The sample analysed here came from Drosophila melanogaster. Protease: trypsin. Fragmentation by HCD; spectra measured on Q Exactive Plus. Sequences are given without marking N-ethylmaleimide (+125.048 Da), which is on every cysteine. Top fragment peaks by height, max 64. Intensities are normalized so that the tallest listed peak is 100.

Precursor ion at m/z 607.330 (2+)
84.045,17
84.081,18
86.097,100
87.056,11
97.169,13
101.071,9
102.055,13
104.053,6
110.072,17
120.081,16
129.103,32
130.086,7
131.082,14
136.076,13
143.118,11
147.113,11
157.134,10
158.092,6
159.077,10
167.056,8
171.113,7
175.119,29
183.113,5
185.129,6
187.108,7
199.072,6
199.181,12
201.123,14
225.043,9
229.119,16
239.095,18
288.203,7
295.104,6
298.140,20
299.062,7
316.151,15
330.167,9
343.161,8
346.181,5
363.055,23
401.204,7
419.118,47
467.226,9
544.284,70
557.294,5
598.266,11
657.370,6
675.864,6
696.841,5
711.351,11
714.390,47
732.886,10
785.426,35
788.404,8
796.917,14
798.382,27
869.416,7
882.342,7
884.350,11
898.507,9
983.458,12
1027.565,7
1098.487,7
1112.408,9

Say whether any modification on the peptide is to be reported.
Modifications to report: none.

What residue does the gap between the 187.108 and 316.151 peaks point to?
Gap 129.043: glutamate (E), residue mass 129.043.

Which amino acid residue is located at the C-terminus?
Arginine (R).

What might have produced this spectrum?
VSELAGIPGGSAR
Reliability: 0.99

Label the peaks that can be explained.
84.045 imm. E-H2O; 86.097 imm. L/I; 102.055 imm. E; 158.092 y1-NH3; 175.119 y1; 187.108 b2; 298.140 b3-H2O; 316.151 b3; 330.167 internal-SEL; 401.204 internal-SELA; 544.284 y6; 557.294 b6; 657.370 y7; 714.390 y8; 785.426 y9; 898.507 y10
Likely interfering peptide: LDNASLMYER, charge 2, m/z 606.29; its peaks: 229.119 b2; 343.161 b3; 467.226 y3; 598.266 y4; 711.351 y5; 798.382 y6; 869.416 y7; 983.458 y8; 1098.487 y9